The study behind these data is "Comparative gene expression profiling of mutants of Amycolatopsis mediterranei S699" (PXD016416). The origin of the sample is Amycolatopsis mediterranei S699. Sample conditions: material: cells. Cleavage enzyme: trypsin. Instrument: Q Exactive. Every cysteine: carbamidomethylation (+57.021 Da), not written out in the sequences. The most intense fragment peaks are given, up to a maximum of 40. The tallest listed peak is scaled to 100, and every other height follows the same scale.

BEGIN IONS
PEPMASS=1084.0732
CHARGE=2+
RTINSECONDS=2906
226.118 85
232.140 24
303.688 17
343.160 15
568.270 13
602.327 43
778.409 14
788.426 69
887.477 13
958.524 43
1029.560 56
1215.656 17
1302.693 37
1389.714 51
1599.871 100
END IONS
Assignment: LNDPQPLSSSVAAVSVGVVDGR
Confidence: 99%
Molecular formula: C92H155N27O33
Theoretical neutral mass: 2166.1281 Da
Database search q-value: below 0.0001
From protein: Ribonuclease PH (rph, A0A9R0P4U5)
Position in protein: 151-172
Species: Amycolatopsis mediterranei
Precursor neutral mass: 2166.132 Da
Assigned peaks: 1599.871 -> y17, 226.118 -> internal PQ, 788.426 -> y8, 1029.560 -> y11, 1389.714 -> y15, 958.524 -> y10, 602.327 -> y6, 1302.693 -> y14, 232.140 -> y2, 1215.656 -> y13, 343.160 -> b3, 778.409 -> b7, 887.477 -> y9, 568.270 -> b5